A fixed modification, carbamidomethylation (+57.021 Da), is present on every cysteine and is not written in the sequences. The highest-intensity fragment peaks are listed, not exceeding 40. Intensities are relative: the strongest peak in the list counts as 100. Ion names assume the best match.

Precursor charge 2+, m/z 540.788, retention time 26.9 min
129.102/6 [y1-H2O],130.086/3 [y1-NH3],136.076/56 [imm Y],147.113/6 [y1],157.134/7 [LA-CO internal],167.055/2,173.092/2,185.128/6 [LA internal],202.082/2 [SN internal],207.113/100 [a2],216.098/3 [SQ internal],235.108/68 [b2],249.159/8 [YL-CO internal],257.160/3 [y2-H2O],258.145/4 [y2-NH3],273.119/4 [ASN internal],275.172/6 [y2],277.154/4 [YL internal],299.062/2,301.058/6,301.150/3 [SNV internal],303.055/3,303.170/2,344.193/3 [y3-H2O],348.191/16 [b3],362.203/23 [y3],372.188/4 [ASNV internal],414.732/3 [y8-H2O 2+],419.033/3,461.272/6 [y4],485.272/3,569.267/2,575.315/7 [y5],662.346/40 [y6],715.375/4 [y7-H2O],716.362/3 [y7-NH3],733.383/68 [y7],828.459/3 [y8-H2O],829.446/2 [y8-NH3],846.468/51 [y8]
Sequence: AYLASNVSQK
Chance of being right: 0.99
Alternative assignments: none close
Chemical formula: C47H77N13O16
Share of listed intensity explained: 95%
Measured neutral mass: 1079.561 Da
Order not fixed by the main ion series: A1-Y2

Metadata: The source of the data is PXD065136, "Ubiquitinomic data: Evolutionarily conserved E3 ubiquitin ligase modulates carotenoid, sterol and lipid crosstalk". This one is from Phaffia rhodozyma. Sample details: strain: CBS 6938; genotype: wild type; material: cells; time: 12 h culture; extract: K-ε-GG ubiquitin remnant peptide enrichment. Protein cleavage by trypsin. How were the spectra acquired? On Q Exactive HF-X, using HCD.